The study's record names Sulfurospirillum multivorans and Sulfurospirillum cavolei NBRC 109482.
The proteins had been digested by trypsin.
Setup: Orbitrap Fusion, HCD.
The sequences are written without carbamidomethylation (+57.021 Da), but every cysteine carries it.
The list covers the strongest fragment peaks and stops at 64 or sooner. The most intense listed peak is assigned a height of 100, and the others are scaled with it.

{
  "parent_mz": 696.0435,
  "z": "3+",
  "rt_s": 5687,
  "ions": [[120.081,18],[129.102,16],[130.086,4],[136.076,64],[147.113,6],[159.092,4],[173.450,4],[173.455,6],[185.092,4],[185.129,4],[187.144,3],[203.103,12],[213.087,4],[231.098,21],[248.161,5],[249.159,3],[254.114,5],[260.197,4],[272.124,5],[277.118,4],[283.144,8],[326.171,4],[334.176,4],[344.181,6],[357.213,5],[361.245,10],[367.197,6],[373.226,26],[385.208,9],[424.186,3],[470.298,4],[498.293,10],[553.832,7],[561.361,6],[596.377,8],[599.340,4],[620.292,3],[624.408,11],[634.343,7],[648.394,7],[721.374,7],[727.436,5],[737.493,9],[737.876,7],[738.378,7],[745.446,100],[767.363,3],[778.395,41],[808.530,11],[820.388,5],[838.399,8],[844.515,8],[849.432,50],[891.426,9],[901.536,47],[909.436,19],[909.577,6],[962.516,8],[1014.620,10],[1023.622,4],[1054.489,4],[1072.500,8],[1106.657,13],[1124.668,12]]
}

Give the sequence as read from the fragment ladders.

The precursor ion (m/z 696.0435, charge 3+) has a neutral mass of 2085.109 Da.

y series, read from the C-terminus, beginning at water plus a proton (19.018):
y1 147.113: +128.095 = K
y2 248.161: +101.048 = T
y3 361.245: +113.084 = L/I
y5 561.361: +200.116 = a gap that fits L/I + S, or T + V (order open)
y6 648.394: +87.033 = S
y7 745.446: +97.052 = P
y8 844.515: +99.069 = V
y9 901.536: +57.021 = G
y10 1014.620: +113.084 = L/I
Remaining mass between the last y ion and MH+: 1071.50 = an unresolved gap

Reading the b ions from the N-terminus, with a proton (1.007) as the start:
b2 231.098: +230.091 = a gap that fits E + T, or M + V (order open)
b3 344.181: +113.083 = L/I
b5 620.292: +276.111 = a gap that fits E + F (order open)
b6 767.363: +147.071 = F
b7 838.399: +71.036 = A
b8 909.436: +71.037 = A
b9 1072.500: +163.064 = Y

Putting the steps together: [230.091]L[276.111]FAAYLGVPS[200.116]LTK. This is not a full sequence. I and L are not distinguished.

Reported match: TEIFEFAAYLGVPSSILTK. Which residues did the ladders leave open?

230.091 = TE (calculated 230.090)
276.111 = FE (calculated 276.111)
200.116 = SI (calculated 200.116)
Peptide mass: 2085.103 Da (calculated).

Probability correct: 0.99
Peak identities:
120.081,imm F
129.102,y1-H2O
130.086,y1-NH3
136.076,imm Y
147.113,y1
185.092,int PS
203.103,a2
213.087,b2-H2O
231.098,b2
248.161,y2
254.114,int PSS-H2O
272.124,int PSS
277.118,int FE
326.171,b3-H2O
334.176,int YLG
344.181,b3
361.245,y3
373.226,y7++
385.208,int PSSI
424.186,int FEF
498.293,int PSSIL
561.361,y5
599.340,int PSSILT
620.292,b5
648.394,y6
727.436,y7-H2O
745.446,y7
767.363,b6
820.388,b7-H2O
838.399,b7
844.515,y8
891.426,b8-H2O
901.536,y9
909.436,b8
1014.620,y10
1054.489,b9-H2O
1072.500,b9